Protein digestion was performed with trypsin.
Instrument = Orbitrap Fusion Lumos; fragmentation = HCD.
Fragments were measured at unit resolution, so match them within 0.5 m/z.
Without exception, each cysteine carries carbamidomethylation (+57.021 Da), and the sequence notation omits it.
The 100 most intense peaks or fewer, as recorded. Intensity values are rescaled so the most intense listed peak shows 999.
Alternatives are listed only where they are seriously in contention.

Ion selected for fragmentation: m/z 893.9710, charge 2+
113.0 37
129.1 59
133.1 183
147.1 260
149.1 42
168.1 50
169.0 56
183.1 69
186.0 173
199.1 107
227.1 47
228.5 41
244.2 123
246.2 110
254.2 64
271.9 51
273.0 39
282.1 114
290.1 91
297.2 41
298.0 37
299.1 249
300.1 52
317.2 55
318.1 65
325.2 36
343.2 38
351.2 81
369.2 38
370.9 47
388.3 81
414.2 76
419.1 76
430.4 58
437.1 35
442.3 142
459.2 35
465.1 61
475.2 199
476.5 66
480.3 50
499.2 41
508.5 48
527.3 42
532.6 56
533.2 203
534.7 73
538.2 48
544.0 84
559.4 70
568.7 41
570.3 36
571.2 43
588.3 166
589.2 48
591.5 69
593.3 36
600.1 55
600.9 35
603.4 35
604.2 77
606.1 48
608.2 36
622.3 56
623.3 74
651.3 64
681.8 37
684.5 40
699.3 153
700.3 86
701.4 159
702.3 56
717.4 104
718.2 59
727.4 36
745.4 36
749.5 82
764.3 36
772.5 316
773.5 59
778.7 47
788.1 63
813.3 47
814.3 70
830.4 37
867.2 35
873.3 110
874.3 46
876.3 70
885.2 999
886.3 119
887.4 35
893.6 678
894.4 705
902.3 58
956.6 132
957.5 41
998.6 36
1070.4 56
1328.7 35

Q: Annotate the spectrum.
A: 147.1 is y1 +K, 246.2 is y2 +V, 317.2 is y3 +A, 388.3 is y4 +A, 475.2 is y5 +S, 588.3 is y6 +L, 701.4 is y7 +L, 772.5 is y8 +A, 956.6 is y10 +AI, 1328.7 is y13 +EEN, 186.0 is b2 +QG, 299.1 is b3 +I, 459.2 is b4 +C, 717.4 is b6 +EE, 902.3 is b8 +NA, 129.1 is y1-18, 168.1 is b2-18, 169.0 is b2-17, 282.1 is b3-17, 571.2 is b5-17, 699.3 is b6-18, 813.3 is b7-18, 814.3 is b7-17, 885.2 is parent-18^2, 589.2 is y6 M+1, 702.3 is y7 M+1, 773.5 is y8 M+1, 957.5 is y10 M+1

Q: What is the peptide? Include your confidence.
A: QGICEENAIALLSAAVK (99%)

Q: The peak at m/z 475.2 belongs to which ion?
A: At m/z 475.2 the ion is y5, which denotes the last 5 residues (SAAVK), charge 1+.